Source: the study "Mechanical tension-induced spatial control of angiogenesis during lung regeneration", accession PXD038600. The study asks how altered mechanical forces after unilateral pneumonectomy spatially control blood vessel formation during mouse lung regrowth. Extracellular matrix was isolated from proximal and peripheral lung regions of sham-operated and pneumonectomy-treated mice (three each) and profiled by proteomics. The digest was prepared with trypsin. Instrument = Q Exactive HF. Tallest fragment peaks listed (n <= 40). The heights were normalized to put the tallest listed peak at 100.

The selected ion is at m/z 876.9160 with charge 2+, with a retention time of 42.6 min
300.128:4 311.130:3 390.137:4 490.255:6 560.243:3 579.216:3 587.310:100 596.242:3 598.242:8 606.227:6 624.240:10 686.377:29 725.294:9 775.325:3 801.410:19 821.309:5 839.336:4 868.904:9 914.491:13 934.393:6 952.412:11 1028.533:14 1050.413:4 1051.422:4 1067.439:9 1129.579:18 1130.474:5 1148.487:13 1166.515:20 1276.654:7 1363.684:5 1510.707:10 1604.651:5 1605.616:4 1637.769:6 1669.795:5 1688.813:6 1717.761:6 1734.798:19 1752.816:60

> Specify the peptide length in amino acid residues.
Its length is 16 residues.

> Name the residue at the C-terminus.
R, arginine.

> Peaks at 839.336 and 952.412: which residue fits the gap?
Subtraction gives 113.076, which matches the residue mass of leucine or isoleucine (L/I) (113.084).

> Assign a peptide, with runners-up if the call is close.
GGQM(ox)SFTNLDVPSLDR - 99%

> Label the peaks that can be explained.
490.255: y4, 587.310: y5 +P, 686.377: y6 +V, 801.410: y7 +D, 914.491: y8 +L, 1028.533: y9 +N, 1129.579: y10 +T, 1276.654: y11 +F, 1363.684: y12 +S, 1510.707: y13 +M(ox), 390.137: b4, 624.240: b6 +SF, 725.294: b7 +T, 839.336: b8 +N, 952.412: b9 +L, 1067.439: b10 +D, 1166.515: b11 +V, 560.243: b6-CH4SO, 606.227: b6-H2O, 821.309: b8-H2O, 934.393: b9-H2O, 1050.413: b10-NH3, 1148.487: b11-H2O, 1752.816: p, 1051.422: b10-NH3 iso1

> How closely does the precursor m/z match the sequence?
Error +1.5 ppm vs. calculated m/z 876.9147.

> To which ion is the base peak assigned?
The peak at m/z 587.310 comes from y5, that is, the last 5 residues (PSLDR), charge 1+.